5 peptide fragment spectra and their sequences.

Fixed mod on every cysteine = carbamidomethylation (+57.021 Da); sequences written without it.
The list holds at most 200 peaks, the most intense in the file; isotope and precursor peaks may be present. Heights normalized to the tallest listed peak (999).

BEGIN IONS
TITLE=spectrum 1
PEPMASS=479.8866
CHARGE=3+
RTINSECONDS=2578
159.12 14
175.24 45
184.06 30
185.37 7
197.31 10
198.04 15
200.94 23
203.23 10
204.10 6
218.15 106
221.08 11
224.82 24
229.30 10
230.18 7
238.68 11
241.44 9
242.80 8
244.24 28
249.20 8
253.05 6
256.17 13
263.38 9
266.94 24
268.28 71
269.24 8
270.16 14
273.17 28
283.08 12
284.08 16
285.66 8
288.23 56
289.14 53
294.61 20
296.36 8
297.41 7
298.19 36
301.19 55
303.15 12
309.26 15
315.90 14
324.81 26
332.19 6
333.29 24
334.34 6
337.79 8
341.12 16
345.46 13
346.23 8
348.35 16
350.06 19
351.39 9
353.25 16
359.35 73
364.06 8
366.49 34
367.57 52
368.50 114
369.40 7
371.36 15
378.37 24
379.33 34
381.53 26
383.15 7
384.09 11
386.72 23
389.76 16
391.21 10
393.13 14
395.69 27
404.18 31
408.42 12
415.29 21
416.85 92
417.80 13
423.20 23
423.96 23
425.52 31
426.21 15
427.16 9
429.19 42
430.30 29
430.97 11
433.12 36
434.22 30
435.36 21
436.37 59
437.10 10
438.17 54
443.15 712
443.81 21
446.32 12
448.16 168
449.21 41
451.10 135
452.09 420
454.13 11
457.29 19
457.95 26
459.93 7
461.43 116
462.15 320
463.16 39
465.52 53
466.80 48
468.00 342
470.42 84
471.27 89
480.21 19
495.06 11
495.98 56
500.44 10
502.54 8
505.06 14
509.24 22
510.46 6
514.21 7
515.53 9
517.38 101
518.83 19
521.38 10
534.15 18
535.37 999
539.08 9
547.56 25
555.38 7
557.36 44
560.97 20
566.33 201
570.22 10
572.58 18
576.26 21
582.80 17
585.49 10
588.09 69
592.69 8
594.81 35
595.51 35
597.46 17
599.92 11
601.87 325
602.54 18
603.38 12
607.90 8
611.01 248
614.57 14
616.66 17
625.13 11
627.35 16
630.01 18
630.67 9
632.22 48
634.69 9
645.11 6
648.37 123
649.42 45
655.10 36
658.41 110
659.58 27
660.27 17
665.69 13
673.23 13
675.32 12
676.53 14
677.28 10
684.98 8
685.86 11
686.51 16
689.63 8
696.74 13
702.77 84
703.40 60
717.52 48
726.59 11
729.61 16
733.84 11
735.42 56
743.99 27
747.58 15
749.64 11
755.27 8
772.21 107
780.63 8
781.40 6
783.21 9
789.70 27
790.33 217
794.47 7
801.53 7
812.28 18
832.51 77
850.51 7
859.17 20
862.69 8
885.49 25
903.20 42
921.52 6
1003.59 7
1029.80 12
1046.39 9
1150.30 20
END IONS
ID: GCADLADSLSCLR
Confidence: 99%
Share of listed intensity explained: 49% | Backbone bonds with an ion: 9 of 12 | Neutral mass: 1436.638 Da
Peaks accounted for:
ion	m/z
y1	175.24
y2	288.23
y3	448.16
y4	535.37
y5	648.37
y6	735.42
y6²⁺	368.50
y8²⁺	461.43
y11²⁺	611.01
b2	218.15
b4	404.18
b7	703.40
b8	790.33
b8²⁺	395.69
b9²⁺	452.09
y7-H2O²⁺	416.85
y10-H2O²⁺	566.33
y11-H2O²⁺	601.87
b9-H2O²⁺	443.15
b5 or y4-H2O	517.38
y3 13C	449.21
y5 13C	649.42

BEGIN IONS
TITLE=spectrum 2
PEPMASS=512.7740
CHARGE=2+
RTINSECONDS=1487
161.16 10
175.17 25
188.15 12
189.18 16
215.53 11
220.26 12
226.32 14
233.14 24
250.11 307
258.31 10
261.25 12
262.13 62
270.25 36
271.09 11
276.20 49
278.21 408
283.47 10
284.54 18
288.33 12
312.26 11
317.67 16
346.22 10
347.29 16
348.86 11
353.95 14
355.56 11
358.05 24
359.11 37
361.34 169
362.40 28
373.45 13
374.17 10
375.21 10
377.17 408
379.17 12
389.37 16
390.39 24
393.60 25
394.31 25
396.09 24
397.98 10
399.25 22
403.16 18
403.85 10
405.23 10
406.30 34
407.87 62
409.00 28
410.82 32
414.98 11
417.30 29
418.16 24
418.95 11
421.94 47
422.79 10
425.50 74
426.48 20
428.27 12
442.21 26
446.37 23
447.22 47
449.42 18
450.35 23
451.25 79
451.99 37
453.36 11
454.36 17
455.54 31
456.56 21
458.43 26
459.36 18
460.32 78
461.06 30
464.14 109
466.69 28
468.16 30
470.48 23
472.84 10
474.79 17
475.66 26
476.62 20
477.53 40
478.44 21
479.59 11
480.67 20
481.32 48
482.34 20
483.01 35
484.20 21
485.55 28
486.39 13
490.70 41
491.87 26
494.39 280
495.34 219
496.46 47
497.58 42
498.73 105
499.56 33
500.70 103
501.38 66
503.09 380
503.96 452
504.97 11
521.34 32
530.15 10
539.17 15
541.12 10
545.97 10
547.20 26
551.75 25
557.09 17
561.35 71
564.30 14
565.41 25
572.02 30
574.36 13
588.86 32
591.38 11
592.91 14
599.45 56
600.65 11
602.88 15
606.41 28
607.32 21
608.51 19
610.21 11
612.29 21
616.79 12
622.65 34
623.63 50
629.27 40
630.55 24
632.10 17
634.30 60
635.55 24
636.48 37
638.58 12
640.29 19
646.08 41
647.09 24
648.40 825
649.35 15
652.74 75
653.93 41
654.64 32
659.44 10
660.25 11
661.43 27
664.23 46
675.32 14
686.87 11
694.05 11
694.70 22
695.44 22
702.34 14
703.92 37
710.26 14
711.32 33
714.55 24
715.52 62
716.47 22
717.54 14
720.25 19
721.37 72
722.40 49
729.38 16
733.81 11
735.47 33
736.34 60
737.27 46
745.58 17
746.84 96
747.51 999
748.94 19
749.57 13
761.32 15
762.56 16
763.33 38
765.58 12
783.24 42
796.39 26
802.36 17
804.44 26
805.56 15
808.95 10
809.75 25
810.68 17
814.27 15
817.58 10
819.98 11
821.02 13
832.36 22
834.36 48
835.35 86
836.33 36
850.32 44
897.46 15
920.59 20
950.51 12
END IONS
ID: NYVSTVVSR
Confidence: 99%
Share of listed intensity explained: 42% | Backbone bonds with an ion: 7 of 8 | Neutral mass: 1023.533 Da
Peaks accounted for:
ion	m/z
y1	175.17
y2	262.13
y3	361.34
y4	460.32
y5	561.35
y6	648.40
y7	747.51
b2	278.21
b3	377.17
b4	464.14
b7	763.33
b4-NH3	447.22
a2	250.11
p-H2O²⁺	503.96
y3 13C	362.40
y6 13C	649.35

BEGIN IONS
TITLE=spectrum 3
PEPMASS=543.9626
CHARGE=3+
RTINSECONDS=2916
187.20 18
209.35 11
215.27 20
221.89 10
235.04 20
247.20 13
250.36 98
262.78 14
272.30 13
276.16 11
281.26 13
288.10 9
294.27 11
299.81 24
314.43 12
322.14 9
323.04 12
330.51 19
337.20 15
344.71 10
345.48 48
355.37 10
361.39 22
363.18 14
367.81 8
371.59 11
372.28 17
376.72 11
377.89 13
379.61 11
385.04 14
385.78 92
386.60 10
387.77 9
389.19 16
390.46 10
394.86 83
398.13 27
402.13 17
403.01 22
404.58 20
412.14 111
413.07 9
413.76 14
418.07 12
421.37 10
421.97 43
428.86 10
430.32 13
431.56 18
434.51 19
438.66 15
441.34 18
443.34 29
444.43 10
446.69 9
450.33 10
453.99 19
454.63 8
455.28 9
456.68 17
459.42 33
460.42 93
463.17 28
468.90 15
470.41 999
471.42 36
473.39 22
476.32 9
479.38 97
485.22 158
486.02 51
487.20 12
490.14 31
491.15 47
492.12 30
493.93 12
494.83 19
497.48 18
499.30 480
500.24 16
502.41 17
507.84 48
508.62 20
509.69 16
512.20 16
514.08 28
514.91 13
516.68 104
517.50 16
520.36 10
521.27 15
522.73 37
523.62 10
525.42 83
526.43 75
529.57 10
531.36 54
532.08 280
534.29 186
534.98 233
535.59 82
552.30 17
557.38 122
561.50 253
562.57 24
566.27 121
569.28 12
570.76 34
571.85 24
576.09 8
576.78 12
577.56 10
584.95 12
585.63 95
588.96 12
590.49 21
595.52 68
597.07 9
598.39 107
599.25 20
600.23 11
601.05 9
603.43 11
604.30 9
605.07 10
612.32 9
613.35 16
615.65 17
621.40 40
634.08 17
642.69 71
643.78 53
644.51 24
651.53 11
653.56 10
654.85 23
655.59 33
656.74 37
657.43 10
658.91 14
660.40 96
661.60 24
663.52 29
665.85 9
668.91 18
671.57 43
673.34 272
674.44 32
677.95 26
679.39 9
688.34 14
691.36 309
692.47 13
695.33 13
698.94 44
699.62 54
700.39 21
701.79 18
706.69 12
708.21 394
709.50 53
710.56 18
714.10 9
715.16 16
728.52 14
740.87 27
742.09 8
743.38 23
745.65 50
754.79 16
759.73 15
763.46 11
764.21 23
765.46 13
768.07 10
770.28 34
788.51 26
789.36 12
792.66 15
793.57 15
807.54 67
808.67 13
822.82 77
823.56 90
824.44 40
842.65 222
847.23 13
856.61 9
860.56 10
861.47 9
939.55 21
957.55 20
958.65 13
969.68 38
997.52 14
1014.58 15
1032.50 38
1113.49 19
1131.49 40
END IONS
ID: QFITGGSPPFVPNLR
Confidence: 99%
Share of listed intensity explained: 38% | Backbone bonds with an ion: 7 of 14 | Neutral mass: 1628.866 Da
Peaks accounted for:
ion	m/z
y4	499.30
y4²⁺	250.36
y5	598.39
y7	842.65
y7²⁺	421.97
y8	939.55
y8²⁺	470.41
y12²⁺	621.40
y13²⁺	677.95
b4	490.14
b7	691.36
b8	788.51
b8²⁺	394.86
b10	1032.50
b10²⁺	516.68
b11	1131.49
b11²⁺	566.27
b7-H2O	673.34
b8-H2O²⁺	385.78
b11-H2O²⁺	557.38
y4 13C	500.24
y5 13C	599.25
b7-H2O 13C	674.44
b7 13C	692.47
b8 13C	789.36

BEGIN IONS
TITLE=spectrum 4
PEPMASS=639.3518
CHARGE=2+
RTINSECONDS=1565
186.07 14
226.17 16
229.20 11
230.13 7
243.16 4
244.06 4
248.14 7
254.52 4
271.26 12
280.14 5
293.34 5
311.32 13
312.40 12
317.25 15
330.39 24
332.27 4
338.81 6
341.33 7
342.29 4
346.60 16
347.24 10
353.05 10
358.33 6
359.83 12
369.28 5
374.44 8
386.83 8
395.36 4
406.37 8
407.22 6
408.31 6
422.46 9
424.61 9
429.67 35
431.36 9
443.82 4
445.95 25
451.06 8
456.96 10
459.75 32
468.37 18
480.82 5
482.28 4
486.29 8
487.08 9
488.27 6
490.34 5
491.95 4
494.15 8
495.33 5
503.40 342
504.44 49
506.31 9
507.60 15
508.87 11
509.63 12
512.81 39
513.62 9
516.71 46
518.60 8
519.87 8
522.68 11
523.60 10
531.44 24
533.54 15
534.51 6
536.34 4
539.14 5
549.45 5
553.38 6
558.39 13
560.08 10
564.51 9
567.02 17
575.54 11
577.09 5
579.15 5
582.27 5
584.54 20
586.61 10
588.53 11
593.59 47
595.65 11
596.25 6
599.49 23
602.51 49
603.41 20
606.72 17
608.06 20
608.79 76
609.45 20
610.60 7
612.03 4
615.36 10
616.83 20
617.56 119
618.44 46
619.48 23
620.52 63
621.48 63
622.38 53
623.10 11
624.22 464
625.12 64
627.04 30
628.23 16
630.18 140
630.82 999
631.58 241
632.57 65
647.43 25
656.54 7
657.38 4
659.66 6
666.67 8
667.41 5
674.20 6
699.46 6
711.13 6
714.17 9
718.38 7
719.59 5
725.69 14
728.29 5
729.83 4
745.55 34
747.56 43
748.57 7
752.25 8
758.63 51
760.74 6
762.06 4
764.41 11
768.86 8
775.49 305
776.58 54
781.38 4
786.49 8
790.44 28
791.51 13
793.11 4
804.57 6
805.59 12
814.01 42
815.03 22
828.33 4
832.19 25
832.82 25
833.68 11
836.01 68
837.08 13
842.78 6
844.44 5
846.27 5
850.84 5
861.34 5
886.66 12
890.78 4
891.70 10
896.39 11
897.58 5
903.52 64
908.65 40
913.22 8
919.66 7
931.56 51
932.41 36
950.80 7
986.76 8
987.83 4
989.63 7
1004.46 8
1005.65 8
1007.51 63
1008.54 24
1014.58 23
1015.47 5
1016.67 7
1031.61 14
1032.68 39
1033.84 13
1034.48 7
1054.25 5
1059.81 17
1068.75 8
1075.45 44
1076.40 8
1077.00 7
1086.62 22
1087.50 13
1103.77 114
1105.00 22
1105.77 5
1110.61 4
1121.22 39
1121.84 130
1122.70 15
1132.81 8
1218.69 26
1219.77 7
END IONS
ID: RNVYIEGVTAR
Confidence: 99%
Share of listed intensity explained: 39% | Backbone bonds with an ion: 8 of 10 | Neutral mass: 1276.689 Da
Peaks accounted for:
ion	m/z
y5	503.40
y7	745.55
y8	908.65
y9	1007.51
y10	1121.84
b6	775.49
b8	931.56
b9	1032.68
b10	1103.77
b9-H2O	1014.58
b10-NH3	1086.62
p-H2O²⁺	630.82
b6 13C	776.58
b8 13C	932.41
y9 13C	1008.54
b9-H2O 13C	1015.47
b9 13C	1033.84
b10-NH3 13C	1087.50
y10 13C	1122.70

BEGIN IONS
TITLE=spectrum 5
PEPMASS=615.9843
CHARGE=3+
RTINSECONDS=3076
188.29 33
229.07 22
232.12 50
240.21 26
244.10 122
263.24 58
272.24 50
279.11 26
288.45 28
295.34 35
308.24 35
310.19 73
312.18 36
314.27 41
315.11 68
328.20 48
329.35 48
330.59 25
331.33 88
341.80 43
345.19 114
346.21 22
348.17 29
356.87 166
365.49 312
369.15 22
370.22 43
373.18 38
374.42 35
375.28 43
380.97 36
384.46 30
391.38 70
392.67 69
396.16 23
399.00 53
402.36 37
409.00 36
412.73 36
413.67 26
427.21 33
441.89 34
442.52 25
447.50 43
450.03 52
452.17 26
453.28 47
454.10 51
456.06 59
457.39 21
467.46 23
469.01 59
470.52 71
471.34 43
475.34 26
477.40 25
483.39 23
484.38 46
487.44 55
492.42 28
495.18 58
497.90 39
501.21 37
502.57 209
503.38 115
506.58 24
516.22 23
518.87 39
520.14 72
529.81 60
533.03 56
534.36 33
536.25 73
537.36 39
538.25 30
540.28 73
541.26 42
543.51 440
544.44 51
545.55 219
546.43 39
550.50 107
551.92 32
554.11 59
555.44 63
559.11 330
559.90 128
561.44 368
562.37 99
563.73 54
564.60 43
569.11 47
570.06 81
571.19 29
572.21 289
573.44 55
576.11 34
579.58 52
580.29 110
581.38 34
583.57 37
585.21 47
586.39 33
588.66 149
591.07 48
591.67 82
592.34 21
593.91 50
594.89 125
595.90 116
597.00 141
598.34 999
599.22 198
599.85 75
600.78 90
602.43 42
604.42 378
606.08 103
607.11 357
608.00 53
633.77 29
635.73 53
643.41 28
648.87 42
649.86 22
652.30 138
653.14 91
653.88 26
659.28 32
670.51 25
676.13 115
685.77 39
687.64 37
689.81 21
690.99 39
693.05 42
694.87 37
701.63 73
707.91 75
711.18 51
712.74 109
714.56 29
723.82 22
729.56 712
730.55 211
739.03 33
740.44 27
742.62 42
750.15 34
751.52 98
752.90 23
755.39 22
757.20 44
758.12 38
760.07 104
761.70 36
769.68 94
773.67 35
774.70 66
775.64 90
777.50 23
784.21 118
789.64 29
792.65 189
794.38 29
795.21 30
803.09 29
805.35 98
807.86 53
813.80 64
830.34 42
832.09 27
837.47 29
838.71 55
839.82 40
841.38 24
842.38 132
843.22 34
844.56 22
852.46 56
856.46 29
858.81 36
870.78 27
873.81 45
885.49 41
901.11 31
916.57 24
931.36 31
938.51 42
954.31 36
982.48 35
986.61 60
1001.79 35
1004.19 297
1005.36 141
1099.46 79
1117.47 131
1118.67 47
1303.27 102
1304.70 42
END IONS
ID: VAGGYDLVGDGIWPTTPK
Confidence: 99%
Share of listed intensity explained: 22% | Backbone bonds with an ion: 6 of 17 | Neutral mass: 1844.931 Da
Peaks accounted for:
ion	m/z
y2	244.10
y3	345.19
y5	543.51
y6	729.56
y6²⁺	365.49
y7	842.38
b7	676.13
b11²⁺	502.57
b12	1117.47
b12²⁺	559.11
b13²⁺	652.30
b15²⁺	751.52
b12-H2O²⁺	550.50
y5 13C	544.44
y6 13C	730.55
y7 13C	843.22
b12 13C	1118.67

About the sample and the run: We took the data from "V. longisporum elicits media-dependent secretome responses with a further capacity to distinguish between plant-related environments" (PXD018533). Sampled organism(s): Verticillium longisporum. Sample details: strain: Vl43; material: culture supernatant (exoproteome); medium: simulated xylem medium; time: 4 days in test medium after 4 days pre-culture. The sample was digested using trypsin. Spectra from LTQ Orbitrap Velos, fragmentation method CID. The fragment scans are low resolution (about ±0.5 m/z).